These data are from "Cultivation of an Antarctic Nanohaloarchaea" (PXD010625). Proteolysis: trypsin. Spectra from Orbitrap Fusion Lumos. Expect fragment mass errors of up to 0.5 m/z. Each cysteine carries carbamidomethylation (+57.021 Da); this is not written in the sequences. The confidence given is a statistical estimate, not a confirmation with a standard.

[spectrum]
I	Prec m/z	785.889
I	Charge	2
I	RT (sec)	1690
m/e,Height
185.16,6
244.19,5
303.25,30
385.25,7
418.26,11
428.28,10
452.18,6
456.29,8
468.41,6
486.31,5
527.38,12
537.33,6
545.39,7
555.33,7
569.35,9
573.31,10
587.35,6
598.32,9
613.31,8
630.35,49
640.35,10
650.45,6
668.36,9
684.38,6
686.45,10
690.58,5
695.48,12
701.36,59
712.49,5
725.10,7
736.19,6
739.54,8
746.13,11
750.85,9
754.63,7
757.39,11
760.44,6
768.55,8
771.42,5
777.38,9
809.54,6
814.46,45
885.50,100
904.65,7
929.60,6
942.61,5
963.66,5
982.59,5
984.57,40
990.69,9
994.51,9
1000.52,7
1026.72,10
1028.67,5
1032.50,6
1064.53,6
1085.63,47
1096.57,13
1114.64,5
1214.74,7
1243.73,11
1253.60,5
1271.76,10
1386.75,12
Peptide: LADGETVALAPDDQR
Probability correct: 99%
Could also be: none close
Mods: none; Chemical formula: C65H107N19O26; Calculated monoisotopic mass: 1569.7635 Da; Bonds covered: 11 of 14; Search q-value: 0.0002; Measured neutral mass: 1569.763 Da; Order not shown by the fragments: L1-A2, P11-D12, Q14-R15
Interpreted peaks:
303.25	y2
418.26	y3
630.35	y5
701.36	y6
814.46	y7
885.50	y8
984.57	y9
1085.63	y10
1214.74	y11
1271.76	y12
1386.75	y13
185.16	b2
486.31	b5
587.35	b6
686.45	b7
757.39	b8
613.31	y5-NH3
684.38	y6-NH3
1253.60	y12-H2O
468.41	b5-H2O
569.35	b6-H2O
668.36	b7-H2O
739.54	b8-H2O